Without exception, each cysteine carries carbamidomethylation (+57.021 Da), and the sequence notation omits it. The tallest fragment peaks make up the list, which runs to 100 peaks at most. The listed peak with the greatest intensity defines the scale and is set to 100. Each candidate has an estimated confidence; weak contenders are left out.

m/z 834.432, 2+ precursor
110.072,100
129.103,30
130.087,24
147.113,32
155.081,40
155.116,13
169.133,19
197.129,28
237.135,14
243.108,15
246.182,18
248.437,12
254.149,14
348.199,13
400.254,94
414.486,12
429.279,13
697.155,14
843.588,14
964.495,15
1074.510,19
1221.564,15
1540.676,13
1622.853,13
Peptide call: VPLHFMNQETAPGVK
How sure: 0.90
PTMs: none
Matched intensity: 73%
Backbone bonds with an ion: 5 of 14
Neutral mass: 1666.849 Da
Residues the ladder does not order: V1-P2, L3-F5, M6-A11, P12-G13
Peak labels: 110.072 H immonium, 129.103 y1-H2O, 130.087 y1-NH3, 147.113 y1, 155.081 int(PG), 169.133 a2, 197.129 b2, 243.108 int(NQ), 246.182 y2, 254.149 int(PGV), 400.254 y4, 1074.510 y10

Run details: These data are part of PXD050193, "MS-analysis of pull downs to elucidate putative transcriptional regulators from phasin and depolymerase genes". The material is from Cupriavidus necator H16. Biotinylated promoter DNA on streptavidin magnetic beads pulled down proteins from French-press lysates. Eluates were separated by SDS-PAGE, then in-gel reduced, alkylated and trypsin-digested, and desalted on C18 StageTips. Analysis used a 50 cm C18 nanoLC column on a Q Exactive HF, DDA top10 HCD. The digest was prepared with trypsin. Spectra from Q Exactive HF. The software merged each recognised isotope cluster into one peak at charge 1.